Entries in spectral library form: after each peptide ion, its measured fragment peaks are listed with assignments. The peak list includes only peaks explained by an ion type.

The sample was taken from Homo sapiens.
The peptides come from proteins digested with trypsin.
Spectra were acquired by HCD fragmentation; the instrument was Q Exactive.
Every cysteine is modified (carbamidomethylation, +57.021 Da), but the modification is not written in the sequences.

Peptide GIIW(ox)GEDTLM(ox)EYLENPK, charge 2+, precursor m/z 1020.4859
129.102 25 y1-H2O
136.075 16 immonium Y
143.118 53 a2
147.113 28 y1
171.112 47 b2
226.155 17 y2-H2O
244.165 100 y2
284.196 24 b3
316.165 43 internal IW(ox)
341.181 20 y3-NH3
358.208 66 y3
487.249 34 y4
600.334 50 y5
763.396 40 y6
869.883 82 y14-H2O 2+
892.440 35 y7
975.474 36 y8-CH4SO
1039.474 39 y8
1088.556 28 y9-CH4SO
1152.561 23 y9
1189.611 21 y10-CH4SO
1253.610 31 y10
1304.635 28 y11-CH4SO
1368.631 30 y11
1490.697 55 y13-CH4SO
1497.682 16 y12
1554.698 54 y13
1738.760 16 y14-H2O
Confidence in the match: 90%